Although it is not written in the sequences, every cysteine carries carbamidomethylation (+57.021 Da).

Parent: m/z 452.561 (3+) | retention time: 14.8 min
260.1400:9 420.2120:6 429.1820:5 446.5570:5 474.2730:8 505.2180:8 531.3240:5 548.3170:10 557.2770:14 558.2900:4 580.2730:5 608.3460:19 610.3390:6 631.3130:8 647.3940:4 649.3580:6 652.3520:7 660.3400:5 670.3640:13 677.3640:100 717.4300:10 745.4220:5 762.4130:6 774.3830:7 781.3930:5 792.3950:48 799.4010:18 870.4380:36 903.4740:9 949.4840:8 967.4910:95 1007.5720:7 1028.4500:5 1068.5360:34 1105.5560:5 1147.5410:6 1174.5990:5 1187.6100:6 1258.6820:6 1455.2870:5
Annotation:
- y4, 420.2120
- y6 +LH, 670.3640
- y8 +AE, 870.4380
- y9 +P, 967.4910
- y10 +T, 1068.5360
- b5, 557.2770
- b7 +EL, 799.4010
- y6-H2O, 652.3520
- y9-H2O, 949.4840
- b7-H2O, 781.3930
- a2, 260.1400
- p-H2O 3+, 446.5570
Best match: TWTPAELHESGK (0.99)
Mods: none; Formula: C60H90N16O20; Monoisotopic mass: 1354.6517 Da; Intensity explained: 43%; Bonds covered: 7 of 11; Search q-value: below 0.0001; Observed mass: 1354.661 Da

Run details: In terms of species, the sample is from Phytophthora nicotianae. The protease here was trypsin. Instrument for these spectra: timsTOF Pro.